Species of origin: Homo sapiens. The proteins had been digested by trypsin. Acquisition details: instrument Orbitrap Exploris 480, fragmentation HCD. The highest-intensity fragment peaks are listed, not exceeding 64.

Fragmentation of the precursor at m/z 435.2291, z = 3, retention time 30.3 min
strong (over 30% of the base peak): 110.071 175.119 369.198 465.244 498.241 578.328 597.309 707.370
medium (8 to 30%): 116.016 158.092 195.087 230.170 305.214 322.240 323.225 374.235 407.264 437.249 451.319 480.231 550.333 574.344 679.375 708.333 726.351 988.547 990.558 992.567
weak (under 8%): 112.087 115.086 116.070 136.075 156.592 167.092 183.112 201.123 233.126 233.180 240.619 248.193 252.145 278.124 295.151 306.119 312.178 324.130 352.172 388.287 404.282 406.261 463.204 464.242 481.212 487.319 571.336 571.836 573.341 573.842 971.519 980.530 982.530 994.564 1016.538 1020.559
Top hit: (tmtpro)-C(cam)LEVEGHR (99%)
Formula: C48[13C]7H91N15[15N]2O17S | Calculated mass: 1302.6675 Da | Error: -1.6 ppm | Intensity explained: 67% | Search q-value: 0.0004 | Taxon: Homo sapiens | Residues the ladder does not order: none
Fragment ions: {"imm. H": 110.071, "imm. R-NH3": 112.087, "y2++": 156.592, "y1-NH3": 158.092, "int GH-CO": 167.092, "y1": 175.119, "int GH": 195.087, "y4-H2O++": 240.619, "y2-NH3": 295.151, "cleaved tag": 305.214, "int EGH-H2O": 306.119, "y2": 312.178, "int EGH": 324.130, "y3-NH3": 352.172, "y3": 369.198, "a1": 437.249, "b1": 465.244, "y4-H2O": 480.231, "y4-NH3": 481.212, "y4": 498.241, "a2": 550.333, "b2": 578.328, "y5": 597.309, "a3": 679.375, "b3": 707.370, "y6": 726.351}